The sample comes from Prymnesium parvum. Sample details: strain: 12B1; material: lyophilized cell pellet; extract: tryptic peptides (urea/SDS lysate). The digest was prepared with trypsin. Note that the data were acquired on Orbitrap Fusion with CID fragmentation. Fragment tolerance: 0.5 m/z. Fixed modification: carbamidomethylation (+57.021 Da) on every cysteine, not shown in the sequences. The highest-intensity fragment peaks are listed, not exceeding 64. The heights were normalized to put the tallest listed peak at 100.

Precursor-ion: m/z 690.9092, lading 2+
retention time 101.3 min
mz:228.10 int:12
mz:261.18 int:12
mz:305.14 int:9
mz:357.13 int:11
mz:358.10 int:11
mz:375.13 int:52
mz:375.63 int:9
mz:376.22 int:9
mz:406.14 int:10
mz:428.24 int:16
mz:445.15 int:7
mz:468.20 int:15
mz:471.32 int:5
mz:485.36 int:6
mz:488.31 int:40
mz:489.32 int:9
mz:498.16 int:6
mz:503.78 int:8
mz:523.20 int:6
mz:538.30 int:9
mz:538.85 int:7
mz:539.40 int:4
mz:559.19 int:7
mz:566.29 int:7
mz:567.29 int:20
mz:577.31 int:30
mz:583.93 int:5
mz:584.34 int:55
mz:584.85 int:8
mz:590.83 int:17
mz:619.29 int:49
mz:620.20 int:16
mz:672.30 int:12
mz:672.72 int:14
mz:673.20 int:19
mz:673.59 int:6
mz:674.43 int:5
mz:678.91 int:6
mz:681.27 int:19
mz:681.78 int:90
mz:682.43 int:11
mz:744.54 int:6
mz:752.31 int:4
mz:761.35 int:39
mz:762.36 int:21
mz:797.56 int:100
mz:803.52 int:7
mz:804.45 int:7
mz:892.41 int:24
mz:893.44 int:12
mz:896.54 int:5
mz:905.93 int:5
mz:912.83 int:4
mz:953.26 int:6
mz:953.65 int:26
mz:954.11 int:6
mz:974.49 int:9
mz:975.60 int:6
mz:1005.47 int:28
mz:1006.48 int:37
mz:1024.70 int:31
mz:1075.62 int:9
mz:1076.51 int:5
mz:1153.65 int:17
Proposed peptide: NLEAGVPLVILSR - very strong, 99%
Modifications: none
Molecular formula: C62H109N17O18
Calculated mass: 1379.8136 Da
Share of listed intensity explained: 56%
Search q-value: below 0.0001
Protein's organism: Prymnesium parvum
Order taken from the database: N1-L2, L8-V9, L11-R13
Assigned peaks: y3 at 375.13, y4 at 488.31, y7 at 797.56, y8 at 896.54, y9 at 953.65, y10 at 1024.70, y11 at 1153.65, y11(2+) at 577.31, b2 at 228.10, b3 at 357.13, b4 at 428.24, b5 at 485.36, b6 at 584.34, b7 at 681.27, b10 at 1006.48, y4-NH3 at 471.32, b5-NH3 at 468.20, b6-H2O at 566.29, b6-NH3 at 567.29, precursor-H2O(2+) at 681.78, y4+i at 489.32